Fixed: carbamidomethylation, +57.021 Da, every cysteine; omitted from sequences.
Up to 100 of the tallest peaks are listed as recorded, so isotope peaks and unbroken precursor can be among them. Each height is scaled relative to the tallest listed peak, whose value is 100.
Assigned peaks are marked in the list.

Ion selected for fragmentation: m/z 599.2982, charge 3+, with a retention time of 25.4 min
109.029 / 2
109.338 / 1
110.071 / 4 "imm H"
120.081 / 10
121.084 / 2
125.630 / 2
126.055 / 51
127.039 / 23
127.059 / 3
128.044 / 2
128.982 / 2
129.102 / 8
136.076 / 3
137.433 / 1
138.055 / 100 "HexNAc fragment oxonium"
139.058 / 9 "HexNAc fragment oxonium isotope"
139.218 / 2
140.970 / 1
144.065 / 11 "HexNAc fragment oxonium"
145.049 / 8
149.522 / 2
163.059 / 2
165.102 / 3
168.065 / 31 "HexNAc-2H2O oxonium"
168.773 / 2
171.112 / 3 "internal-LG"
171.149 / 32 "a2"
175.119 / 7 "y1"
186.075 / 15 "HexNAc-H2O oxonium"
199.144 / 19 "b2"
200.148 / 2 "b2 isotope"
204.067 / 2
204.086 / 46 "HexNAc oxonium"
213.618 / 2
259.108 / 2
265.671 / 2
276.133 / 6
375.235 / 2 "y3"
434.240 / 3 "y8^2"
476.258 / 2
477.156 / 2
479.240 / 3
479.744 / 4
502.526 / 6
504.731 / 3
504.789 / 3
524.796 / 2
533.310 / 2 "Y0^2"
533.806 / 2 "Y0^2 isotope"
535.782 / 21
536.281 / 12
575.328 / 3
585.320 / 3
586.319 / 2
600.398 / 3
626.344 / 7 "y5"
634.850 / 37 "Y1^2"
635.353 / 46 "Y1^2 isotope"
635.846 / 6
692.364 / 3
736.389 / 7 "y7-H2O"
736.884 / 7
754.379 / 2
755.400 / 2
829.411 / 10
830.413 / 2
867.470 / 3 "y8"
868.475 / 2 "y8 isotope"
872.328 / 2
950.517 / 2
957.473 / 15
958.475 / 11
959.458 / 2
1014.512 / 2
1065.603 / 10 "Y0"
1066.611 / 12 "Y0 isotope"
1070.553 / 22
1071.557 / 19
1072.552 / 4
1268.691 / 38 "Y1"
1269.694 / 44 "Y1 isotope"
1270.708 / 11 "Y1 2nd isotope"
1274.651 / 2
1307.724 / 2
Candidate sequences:
* VVLGAHN[Glycan:HexNAc2Hex2]LSR, 0.90
PTMs: an N-glycan of composition HexNAc2Hex2 on N7; Elemental formula: C74H126N18O33; Share of listed intensity explained: 61%; Bond coverage: 4 of 9; Neutral mass: 1794.873 Da; Stretches of unproven order: L3-A5, H6-N7, L8-S9

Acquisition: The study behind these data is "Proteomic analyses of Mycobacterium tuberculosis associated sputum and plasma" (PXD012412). Species listed for the study: Mycobacterium tuberculosis and Homo sapiens. Conditions of this sample: extract: FASP tryptic digest. Digestion: trypsin. Fragmentation was carried out by HCD, with Q Exactive as the instrument.